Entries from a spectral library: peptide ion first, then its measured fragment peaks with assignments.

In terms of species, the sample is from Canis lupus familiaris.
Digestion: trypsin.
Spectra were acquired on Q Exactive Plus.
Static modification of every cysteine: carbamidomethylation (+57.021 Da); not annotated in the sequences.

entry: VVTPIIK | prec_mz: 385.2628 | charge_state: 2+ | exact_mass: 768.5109
70.066 (10) <imm. P>
71.050 (3)
72.081 (100) <imm. V>
74.061 (2) <imm. T>
84.045 (1)
84.081 (5) <imm. K-NH3>
86.097 (23) <imm. L/I>
110.072 (2)
112.087 (1)
120.081 (5)
136.076 (4)
141.066 (1)
143.118 (3)
147.113 (10) <y(1)>
171.113 (4) <internal-TP-CO>
171.149 (47) <a(2)>
173.128 (2) <internal-VT-CO>
175.119 (13)
183.149 (6) <internal-PI-CO>
199.108 (4) <internal-TP>
199.144 (11) <b(2)>
199.182 (2)
201.125 (2) <internal-VT>
211.111 (2)
211.144 (11) <internal-PI>
235.670 (2) <y(4)++>
255.147 (1)
260.197 (14) <y(2)>
268.169 (1)
272.174 (1)
280.166 (2)
312.192 (12) <internal-TPI>
324.228 (3) <internal-PII>
349.239 (1)
373.282 (2) <y(3)>
397.285 (1)
425.276 (3) <internal-TPII>
470.333 (11) <y(4)>
527.359 (2)
571.381 (10) <y(5)>
581.374 (1)
652.451 (2)
670.448 (3) <y(6)>
Probability: 99%

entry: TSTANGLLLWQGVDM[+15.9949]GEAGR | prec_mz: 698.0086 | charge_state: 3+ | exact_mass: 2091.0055
155.082 (7)
159.092 (100) <imm. W>
170.060 (12)
173.056 (10)
175.119 (10) <y(1)>
186.088 (5) <internal-AN>
187.087 (11)
189.087 (7) <b(2)>
204.113 (7)
207.113 (7)
218.060 (7)
232.140 (10) <y(2)>
247.105 (5)
251.102 (6)
252.134 (7)
272.125 (10) <b(3)-H2O>
284.197 (5) <internal-GLL>
285.156 (13) <internal-NGL>
288.082 (7)
298.118 (20)
300.171 (7) <internal-LW>
303.177 (23) <y(3)>
309.155 (6)
311.171 (7)
315.145 (13) <internal-WQ>
343.162 (5) <b(4)-H2O>
381.122 (6)
406.208 (11)
460.131 (7)
477.224 (5)
489.241 (26) <y(5)>
503.263 (10)
515.207 (6) <b(6)-NH3>
545.213 (5)
572.278 (32) <y(6)-CH4SO>
600.303 (5)
609.299 (6)
610.287 (7)
612.394 (5)
628.294 (6) <b(7)-NH3>
636.275 (18) <y(6)>
645.319 (5) <b(7)>
657.336 (11)
687.305 (41) <y(7)-CH4SO>
719.386 (6)
722.384 (7)
751.304 (31) <y(7)>
754.390 (6)
758.407 (7) <b(8)>
786.372 (9) <y(8)-CH4SO>
843.395 (66) <y(9)-CH4SO>
850.370 (7) <y(8)>
853.484 (4) <b(9)-H2O>
907.394 (44) <y(9)>
933.505 (12)
954.429 (21)
971.453 (16) <y(10)-CH4SO>
1011.547 (5)
1018.427 (15) <y(10)-NH3>
1032.581 (5)
1035.451 (10) <y(10)>
1157.533 (11) <y(11)-CH4SO>
1221.531 (8) <y(11)>
1235.695 (5)
Probability: 99%

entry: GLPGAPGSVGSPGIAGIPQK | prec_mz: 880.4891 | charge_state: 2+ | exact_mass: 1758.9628
127.087 (5) <internal-PG-CO>
143.118 (7) <a(2)>
147.113 (6) <y(1)>
155.082 (47) <internal-PG>
172.108 (25)
175.119 (4)
185.166 (4)
198.124 (14) <internal-PQ-CO>
226.119 (83) <internal-PQ>
242.113 (10) <internal-PGS>
244.129 (3) <internal-GSV>
255.144 (3)
258.145 (4) <y(2)-NH3>
268.165 (5) <b(3)>
271.176 (3)
275.171 (4) <y(2)>
283.140 (22) <internal-GAPG>
297.192 (3) <a(4)>
313.187 (6)
323.171 (12) <internal-PGAP>
325.186 (5) <b(4)>
337.187 (7)
341.182 (7) <internal-PGSV>
342.215 (4)
368.230 (37) <a(5)>
372.224 (100) <y(3)>
380.192 (8) <internal-PGAPG>
396.224 (23) <b(5)>
406.209 (3)
412.219 (3)
454.770 (5)
467.225 (10) <internal-PGAPGS>
481.314 (6)
485.236 (7) <internal-PGSVGS>
485.309 (3) <y(4)>
509.310 (11) <internal-PGIAGI>
542.332 (7) <y(5)>
566.294 (5)
613.369 (10) <y(6)>
653.362 (8)
673.877 (6) <y(15)-H2O++>
682.881 (26) <y(15)++>
683.396 (17)
710.348 (5)
718.396 (5) <y(16)++>
724.409 (4)
752.402 (7)
795.435 (16) <y(18)++>
810.412 (6)
823.435 (5)
862.439 (4) <b(11)-H2O>
908.531 (28)
965.553 (5)
967.558 (7) <y(10)>
975.529 (7)
993.534 (23)
1024.580 (23) <y(11)>
1105.563 (4)
1123.653 (5) <y(12)>
1190.635 (4)
1210.684 (5) <y(13)>
1218.649 (9) <b(15)>
1267.699 (6) <y(14)>
1364.755 (39) <y(15)>
Probability: 99%

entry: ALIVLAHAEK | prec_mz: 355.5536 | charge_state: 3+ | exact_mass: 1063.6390
84.081 (5) <imm. K-NH3>
86.097 (100) <imm. L/I>
91.058 (12)
110.072 (8) <imm. H>
120.081 (2)
147.113 (5) <y(1)>
157.134 (34) <a(2)>
181.109 (2) <internal-AH-CO>
185.129 (7) <b(2)>
185.165 (23) <internal-IV-CO>
199.181 (5) <internal-LI-CO>
209.103 (9) <internal-AH>
213.160 (8) <internal-IV>
227.175 (2) <internal-LI>
242.629 (1) <y(4)++>
258.144 (1) <y(2)-H2O>
268.978 (3)
280.140 (3) <internal-AHA>
285.010 (37)
322.187 (7) <internal-LAH>
334.689 (2) <y(6)++>
347.192 (6) <y(3)>
387.869 (4)
393.220 (3)
409.182 (2) <internal-AHAE>
421.254 (1) <internal-VLAH>
484.251 (6) <y(4)>
492.291 (2)
522.266 (3)
555.289 (8) <y(5)>
668.372 (11) <y(6)>
767.441 (4) <y(7)>
Probability: 99%

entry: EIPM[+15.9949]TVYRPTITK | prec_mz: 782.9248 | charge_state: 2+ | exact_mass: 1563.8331
110.071 (6)
120.080 (9)
129.065 (7)
129.102 (35) <y(1)-H2O>
136.076 (28) <imm. Y>
147.113 (29) <y(1)>
153.102 (15)
155.081 (5)
175.119 (19)
181.097 (13) <internal-PT-H2O>
187.108 (4)
199.107 (6) <internal-PT>
215.139 (63) <a(2)>
243.134 (12) <b(2)>
245.095 (41) <internal-PM[+15.9949]>
248.160 (31) <y(2)>
276.101 (5)
282.145 (4)
288.134 (4)
299.138 (12)
321.155 (7)
326.168 (4)
345.155 (7)
346.147 (8)
352.199 (4)
376.159 (4)
442.161 (5)
445.215 (5)
481.740 (7)
524.286 (5)
538.281 (9)
539.819 (4) <y(9)++>
556.813 (4)
559.343 (9) <y(5)>
580.297 (4)
581.333 (7)
588.811 (11)
597.811 (6)
620.855 (10)
629.862 (93) <y(11)-CH4SO++>
652.855 (15) <y(11)-H2O++>
661.860 (100) <y(11)++>
715.446 (8) <y(6)>
719.371 (17)
738.379 (11)
741.914 (4)
764.386 (10)
765.385 (12)
773.916 (5) <precursor-H2O++>
877.383 (7)
878.511 (25) <y(7)>
950.534 (4)
977.589 (10) <y(8)>
1011.571 (5)
1047.559 (4)
1075.556 (8)
1078.624 (42) <y(9)>
1112.612 (5)
1130.619 (4)
1161.665 (13) <y(10)-CH4SO>
1174.522 (8)
1225.672 (7) <y(10)>
1258.719 (27) <y(11)-CH4SO>
1322.708 (17) <y(11)>
Probability: 99%

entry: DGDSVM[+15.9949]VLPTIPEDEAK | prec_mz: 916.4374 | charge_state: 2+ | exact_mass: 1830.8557
129.102 (5) <y(1)-H2O>
147.113 (3) <y(1)>
155.082 (2)
173.055 (5) <b(2)>
181.098 (2)
183.112 (2)
187.071 (3)
218.150 (5) <y(2)>
219.116 (8) <internal-VM[+15.9949]-CO>
227.101 (5) <internal-PE>
233.128 (2)
247.111 (16) <internal-VM[+15.9949]>
260.088 (2) <a(3)>
266.150 (2)
274.091 (3)
288.083 (5) <b(3)>
294.181 (7) <internal-LPT-H2O>
312.191 (5) <internal-LPT>
334.142 (6) <internal-SVM[+15.9949]>
341.145 (3)
342.128 (11) <internal-PED>
346.178 (4) <internal-VM[+15.9949]V>
347.193 (4) <y(3)>
357.105 (14) <b(4)-H2O>
360.194 (10) <internal-M[+15.9949]VL>
375.116 (6) <b(4)>
419.159 (2)
428.174 (4)
433.214 (4) <internal-SVM[+15.9949]V>
435.118 (5)
443.178 (3)
446.185 (3) <a(5)>
456.172 (11) <b(5)-H2O>
458.269 (4)
462.220 (9) <y(4)>
471.171 (10) <internal-PEDE>
474.186 (4) <b(5)>
488.183 (3)
542.207 (11) <internal-PEDEA>
557.217 (4) <b(6)-CH4SO>
587.255 (2)
603.206 (13) <b(6)-H2O>
621.219 (10) <b(6)>
638.282 (4)
647.266 (3)
656.287 (8) <b(7)-CH4SO>
688.315 (100) <y(6)>
692.283 (3)
716.283 (3)
720.283 (8) <b(7)>
734.300 (3)
741.375 (3)
769.373 (8) <b(8)-CH4SO>
801.403 (10) <y(7)>
815.363 (2) <b(8)-H2O>
833.368 (4) <b(8)>
999.499 (74) <y(9)>
999.710 (4)
1032.701 (3)
1112.578 (23) <y(10)>
1150.761 (3)
1211.645 (6) <y(11)>
1294.689 (5) <y(12)-CH4SO>
1358.694 (4) <y(12)>
Probability: 99%